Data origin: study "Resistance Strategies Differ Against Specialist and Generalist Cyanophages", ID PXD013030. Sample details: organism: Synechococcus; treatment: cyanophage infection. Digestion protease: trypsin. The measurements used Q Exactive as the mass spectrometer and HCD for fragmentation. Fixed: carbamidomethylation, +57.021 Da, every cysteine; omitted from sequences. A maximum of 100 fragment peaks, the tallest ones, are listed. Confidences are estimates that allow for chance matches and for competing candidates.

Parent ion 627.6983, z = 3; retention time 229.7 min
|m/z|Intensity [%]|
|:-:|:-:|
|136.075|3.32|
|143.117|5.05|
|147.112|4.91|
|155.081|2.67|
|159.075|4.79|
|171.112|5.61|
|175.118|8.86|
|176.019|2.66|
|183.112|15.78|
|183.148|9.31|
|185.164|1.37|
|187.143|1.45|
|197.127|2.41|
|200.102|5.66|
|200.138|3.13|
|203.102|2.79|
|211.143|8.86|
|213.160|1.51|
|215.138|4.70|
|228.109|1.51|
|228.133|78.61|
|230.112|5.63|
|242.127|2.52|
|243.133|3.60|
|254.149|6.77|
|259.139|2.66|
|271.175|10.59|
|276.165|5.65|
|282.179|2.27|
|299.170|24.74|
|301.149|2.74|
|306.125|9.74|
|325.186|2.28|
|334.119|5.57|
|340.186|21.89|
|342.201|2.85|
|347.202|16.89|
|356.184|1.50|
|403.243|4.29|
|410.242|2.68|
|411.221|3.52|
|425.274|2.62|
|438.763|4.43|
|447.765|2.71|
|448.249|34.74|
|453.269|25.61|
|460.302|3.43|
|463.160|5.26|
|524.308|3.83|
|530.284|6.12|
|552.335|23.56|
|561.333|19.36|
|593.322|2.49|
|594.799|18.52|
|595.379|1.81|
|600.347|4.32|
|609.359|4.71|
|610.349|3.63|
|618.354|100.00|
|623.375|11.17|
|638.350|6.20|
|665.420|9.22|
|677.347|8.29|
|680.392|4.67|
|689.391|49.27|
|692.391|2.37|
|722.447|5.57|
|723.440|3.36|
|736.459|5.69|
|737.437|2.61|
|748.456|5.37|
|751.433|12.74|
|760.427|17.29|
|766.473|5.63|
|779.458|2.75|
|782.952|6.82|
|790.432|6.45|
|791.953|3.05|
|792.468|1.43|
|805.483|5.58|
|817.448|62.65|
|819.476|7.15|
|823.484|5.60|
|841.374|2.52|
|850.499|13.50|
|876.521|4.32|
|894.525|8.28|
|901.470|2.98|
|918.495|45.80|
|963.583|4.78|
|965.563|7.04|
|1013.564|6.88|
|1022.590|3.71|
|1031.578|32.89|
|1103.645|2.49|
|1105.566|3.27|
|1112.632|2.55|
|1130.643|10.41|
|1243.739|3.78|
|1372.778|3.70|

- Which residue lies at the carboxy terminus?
  That is arginine (R).

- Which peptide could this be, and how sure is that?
  GAVAPLELVLTGAAGLTATR
Est. probability: 0.99

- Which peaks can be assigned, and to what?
  m/z 143.117: int AV-CO
m/z 159.075: int TG
m/z 171.112: int AV
m/z 175.118: y1
m/z 183.148: int PL-CO
m/z 185.164: int LV-CO
m/z 187.143: int LT-CO
m/z 197.127: int LT-H2O
m/z 200.102: int GAA
m/z 200.138: a3
m/z 211.143: int PL
m/z 213.160: int LV
m/z 215.138: int LT
m/z 228.133: b3
m/z 230.112: int TGA
m/z 243.133: int LE
m/z 259.139: y2-NH3
m/z 271.175: a4
m/z 276.165: y2
m/z 282.179: int APL
m/z 299.170: b4
m/z 301.149: int TGAA
m/z 340.186: int PLE
m/z 342.201: int ELV
m/z 347.202: y3
m/z 411.221: int APLE
m/z 448.249: y4
m/z 453.269: int PLEL
m/z 552.335: int PLELV
m/z 561.333: y5
m/z 600.347: y6-H2O
m/z 610.349: a7
m/z 618.354: y6
m/z 638.350: b7
m/z 665.420: int PLELVL
m/z 689.391: y7
m/z 723.440: a8
m/z 751.433: b8
m/z 760.427: y8
m/z 782.952: y16-H2O²⁺
m/z 791.953: y16²⁺
m/z 817.448: y9
m/z 850.499: b9
m/z 901.470: y10-NH3
m/z 918.495: y10
m/z 963.583: b10
m/z 1013.564: y11-H2O
m/z 1031.578: y11
m/z 1103.645: b12-H2O
m/z 1112.632: y12-H2O
m/z 1130.643: y12
m/z 1243.739: y13
m/z 1372.778: y14

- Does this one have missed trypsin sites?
  The peptide contains none.